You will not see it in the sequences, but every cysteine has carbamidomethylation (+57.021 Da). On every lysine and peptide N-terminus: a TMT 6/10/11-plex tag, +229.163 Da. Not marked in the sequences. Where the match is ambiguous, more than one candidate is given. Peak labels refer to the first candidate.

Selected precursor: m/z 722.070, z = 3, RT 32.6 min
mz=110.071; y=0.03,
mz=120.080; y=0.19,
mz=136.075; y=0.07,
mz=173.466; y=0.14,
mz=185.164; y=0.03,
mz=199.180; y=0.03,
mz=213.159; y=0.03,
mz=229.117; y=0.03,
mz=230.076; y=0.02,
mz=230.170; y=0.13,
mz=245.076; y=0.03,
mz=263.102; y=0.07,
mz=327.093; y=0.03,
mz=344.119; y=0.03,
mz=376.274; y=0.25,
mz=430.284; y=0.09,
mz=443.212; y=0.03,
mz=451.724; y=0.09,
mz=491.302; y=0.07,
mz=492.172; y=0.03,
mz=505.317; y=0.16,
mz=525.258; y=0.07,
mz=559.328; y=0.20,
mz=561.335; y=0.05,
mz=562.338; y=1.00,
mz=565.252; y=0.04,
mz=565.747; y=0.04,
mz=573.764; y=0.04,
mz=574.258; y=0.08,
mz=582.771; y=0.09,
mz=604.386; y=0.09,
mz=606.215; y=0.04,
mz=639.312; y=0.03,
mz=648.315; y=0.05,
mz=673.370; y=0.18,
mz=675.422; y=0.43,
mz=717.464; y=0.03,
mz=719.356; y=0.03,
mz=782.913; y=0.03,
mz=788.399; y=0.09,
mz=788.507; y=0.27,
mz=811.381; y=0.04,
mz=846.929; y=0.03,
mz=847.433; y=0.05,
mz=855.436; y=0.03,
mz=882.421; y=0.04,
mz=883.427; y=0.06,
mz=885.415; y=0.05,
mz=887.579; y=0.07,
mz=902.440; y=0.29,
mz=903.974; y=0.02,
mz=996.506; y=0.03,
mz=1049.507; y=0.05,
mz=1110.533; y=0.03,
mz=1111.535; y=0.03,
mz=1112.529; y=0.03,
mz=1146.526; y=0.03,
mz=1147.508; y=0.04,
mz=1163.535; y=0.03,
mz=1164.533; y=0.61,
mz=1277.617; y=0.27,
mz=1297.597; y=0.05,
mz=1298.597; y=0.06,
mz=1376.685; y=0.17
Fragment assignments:
376.27: y_1
505.32: y_2
562.34: y_3
675.42: y_4
788.51: y_5
887.58: y_6
430.28: b_2
559.33: b_3
673.37: b_4
788.40: b_5
902.44: b_6
1049.51: b_7
1164.53: b_8
1277.62: b_9
1376.69: b_10
885.42: b_6-17
1146.53: b_8-18
1147.51: b_8-17
185.16: internal-LV-28
213.16: internal-LV
229.12: internal-DL
230.08: internal-NN(deam)
263.10: internal-FD
344.12: internal-NN(deam)N
492.17: internal-N(deam)NFD
120.08: immonium F
230.17: whole tag
Best match: SLENN(deam)NFDLVILGEK - very likely; SLENNN(deam)FDLVILGEK - long shot
Chemical formula: C91[13C]8H160N20[15N]2O31; Bond coverage: 13 of 14; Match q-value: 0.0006; Protein's organism: Chaetomium thermophilum

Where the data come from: Organism(s): Thermochaetoides thermophila. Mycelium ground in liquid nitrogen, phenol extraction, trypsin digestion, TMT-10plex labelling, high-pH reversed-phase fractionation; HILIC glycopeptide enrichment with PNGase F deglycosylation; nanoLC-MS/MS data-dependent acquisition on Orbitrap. The digest was prepared with trypsin. Acquisition details: instrument Q Exactive Plus, fragmentation HCD.